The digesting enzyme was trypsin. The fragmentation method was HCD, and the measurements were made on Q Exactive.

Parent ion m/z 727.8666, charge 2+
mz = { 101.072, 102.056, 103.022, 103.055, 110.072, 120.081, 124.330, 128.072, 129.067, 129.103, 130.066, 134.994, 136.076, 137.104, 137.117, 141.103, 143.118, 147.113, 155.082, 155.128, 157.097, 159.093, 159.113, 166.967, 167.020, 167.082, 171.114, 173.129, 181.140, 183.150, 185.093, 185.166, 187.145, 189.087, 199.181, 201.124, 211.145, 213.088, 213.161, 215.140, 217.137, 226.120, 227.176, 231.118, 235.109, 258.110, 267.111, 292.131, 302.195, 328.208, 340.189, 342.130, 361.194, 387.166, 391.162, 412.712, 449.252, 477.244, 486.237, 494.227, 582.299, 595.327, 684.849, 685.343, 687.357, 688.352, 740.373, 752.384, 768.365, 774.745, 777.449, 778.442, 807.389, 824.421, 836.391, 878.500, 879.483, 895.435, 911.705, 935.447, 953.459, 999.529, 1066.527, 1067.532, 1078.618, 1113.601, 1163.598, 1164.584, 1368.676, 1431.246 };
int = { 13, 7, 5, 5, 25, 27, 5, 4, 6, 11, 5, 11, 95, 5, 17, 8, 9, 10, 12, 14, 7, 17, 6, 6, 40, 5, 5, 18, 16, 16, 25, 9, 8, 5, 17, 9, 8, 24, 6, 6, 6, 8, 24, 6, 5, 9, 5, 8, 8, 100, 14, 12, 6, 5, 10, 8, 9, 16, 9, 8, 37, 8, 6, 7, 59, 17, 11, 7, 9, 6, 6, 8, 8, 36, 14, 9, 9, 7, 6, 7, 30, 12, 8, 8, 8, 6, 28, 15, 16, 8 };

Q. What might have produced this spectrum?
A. AGYPLEHPFDFR(+6.02)
Estimated probability: 0.99

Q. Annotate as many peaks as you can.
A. 101.072 is a2, 102.056 is imm E, 110.072 is imm H, 120.081 is imm F, 129.067 is b2, 136.076 is imm Y, 181.140 is y1, 183.150 is int(PL-28), 211.145 is int(PL), 267.111 is int(EH), 292.131 is b3, 328.208 is y2, 340.189 is int(PLE), 412.712 is y6^2+, 477.244 is int(PLEH), 582.299 is y9^2+, 687.357 is y5, 740.373 is a7, 768.365 is b7, 807.389 is y6-17, 824.421 is y6, 935.447 is y7-18, 953.459 is y7, 1163.598 is y9

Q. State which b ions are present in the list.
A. b2, b3 and b7.

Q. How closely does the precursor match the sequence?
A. The theoretical value, m/z 727.8616, yields a relative error of +6.9 ppm.

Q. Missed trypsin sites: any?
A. It has none.